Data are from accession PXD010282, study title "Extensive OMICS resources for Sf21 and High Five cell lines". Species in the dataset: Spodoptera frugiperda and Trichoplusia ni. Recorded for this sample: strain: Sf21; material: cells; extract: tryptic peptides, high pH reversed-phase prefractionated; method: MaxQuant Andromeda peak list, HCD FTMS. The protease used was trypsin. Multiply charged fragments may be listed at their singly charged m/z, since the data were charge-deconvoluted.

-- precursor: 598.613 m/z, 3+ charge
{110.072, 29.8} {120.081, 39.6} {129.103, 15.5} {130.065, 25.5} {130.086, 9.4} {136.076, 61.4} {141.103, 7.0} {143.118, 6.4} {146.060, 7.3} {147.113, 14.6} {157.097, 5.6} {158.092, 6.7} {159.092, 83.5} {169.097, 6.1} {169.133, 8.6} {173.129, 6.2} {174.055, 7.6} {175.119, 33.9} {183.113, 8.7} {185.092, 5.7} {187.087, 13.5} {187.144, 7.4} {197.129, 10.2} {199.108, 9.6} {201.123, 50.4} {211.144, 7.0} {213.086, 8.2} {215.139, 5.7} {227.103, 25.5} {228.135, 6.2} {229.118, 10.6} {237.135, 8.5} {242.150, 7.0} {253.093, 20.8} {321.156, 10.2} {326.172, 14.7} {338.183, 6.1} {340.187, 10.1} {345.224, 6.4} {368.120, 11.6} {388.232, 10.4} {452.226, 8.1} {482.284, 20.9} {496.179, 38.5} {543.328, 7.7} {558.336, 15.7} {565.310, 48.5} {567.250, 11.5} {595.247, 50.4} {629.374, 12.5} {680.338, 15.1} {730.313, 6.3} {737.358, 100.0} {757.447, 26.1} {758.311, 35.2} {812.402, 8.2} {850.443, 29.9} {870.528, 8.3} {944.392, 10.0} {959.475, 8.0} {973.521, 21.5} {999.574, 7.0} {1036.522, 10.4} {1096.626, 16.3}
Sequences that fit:
  DHDQVYWLGDLNYR: confident
Modified residues: none | Calculated monoisotopic mass: 1792.8169 Da | Share of listed intensity explained: 60% | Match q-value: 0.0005 | Protein match: phosphoinositide 5-phosphatase (LOC118273109, A0A2H1VXR7) | Residues: 368-381 | Species: Spodoptera frugiperda | Measured neutral mass: 1792.817 Da | Residues whose order the peaks leave open: D1-H2
Peak annotations: 175.119 is y1, 338.183 is y2, 452.226 is y3, 565.310 is y4, 680.338 is y5, 737.358 is y6, 850.443 is y7, 1036.522 is y8, 253.093 is b2, 368.120 is b3, 496.179 is b4, 595.247 is b5, 758.311 is b6, 944.392 is b7, 158.092 is y1-NH3, 321.156 is y2-NH3, 567.250 is a5, 730.313 is a6, 201.123 is internal DL-CO, 228.135 is internal QV, 229.118 is internal DL, 110.072 is Imm-H, 136.076 is Imm-Y, 159.092 is Imm-W